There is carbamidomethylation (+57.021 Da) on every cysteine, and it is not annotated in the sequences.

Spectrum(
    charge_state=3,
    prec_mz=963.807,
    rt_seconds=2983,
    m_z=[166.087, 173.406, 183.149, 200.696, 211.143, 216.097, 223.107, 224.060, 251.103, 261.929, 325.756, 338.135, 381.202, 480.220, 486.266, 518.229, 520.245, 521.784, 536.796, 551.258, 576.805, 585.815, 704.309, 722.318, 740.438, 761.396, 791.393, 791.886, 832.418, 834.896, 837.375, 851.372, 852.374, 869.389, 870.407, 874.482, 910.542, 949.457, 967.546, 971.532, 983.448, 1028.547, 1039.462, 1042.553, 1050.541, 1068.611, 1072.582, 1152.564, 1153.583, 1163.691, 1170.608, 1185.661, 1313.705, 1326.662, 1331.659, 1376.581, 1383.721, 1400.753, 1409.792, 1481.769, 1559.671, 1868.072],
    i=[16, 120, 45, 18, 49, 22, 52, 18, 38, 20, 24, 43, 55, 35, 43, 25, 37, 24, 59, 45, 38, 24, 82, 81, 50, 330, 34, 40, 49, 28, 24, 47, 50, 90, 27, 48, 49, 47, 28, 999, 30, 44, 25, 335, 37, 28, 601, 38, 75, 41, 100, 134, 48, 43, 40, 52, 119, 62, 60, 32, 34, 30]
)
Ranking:
1. SYSPTWFTYNELSQITPLPIAW[Trp->Kynurenin]DR, probable
Molecular formula: C135H193N31O40 | Monoisotopic mass: 2888.4021 Da | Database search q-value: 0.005 | From protein: Periplasmic oligopeptide-binding protein (oppA, A0A0D8FXN5) | Location: 191-214 | Observed mass: 2888.399 Da
Interpreted peaks:
ion	m/z
y3	480.22
y4	551.26
y6	761.40
y6(2+)	381.20
y7	874.48
y8	971.53
y8(2+)	486.27
y9	1072.58
y9(2+)	536.80
y10	1185.66
y12	1400.75
b2	251.10
b3	338.14
b6	722.32
b7	869.39
b11	1376.58
y12-NH3	1383.72
b5-H2O	518.23
b6-H2O	704.31
b7-H2O	851.37
b13-NH3	1559.67
a2	223.11
internal PL-CO	183.15
internal PL	211.14
internal SQ	216.10
b7-H2O M+1	852.37

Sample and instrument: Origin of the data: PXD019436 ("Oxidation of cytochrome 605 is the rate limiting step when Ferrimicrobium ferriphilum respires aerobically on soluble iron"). Organism: Ferrimicrobium acidiphilum DSM 19497. Experimental condition: strain: DSM 19497; material: cells. The sample was digested using trypsin. MS instrument: Orbitrap Fusion | fragmentation: HCD.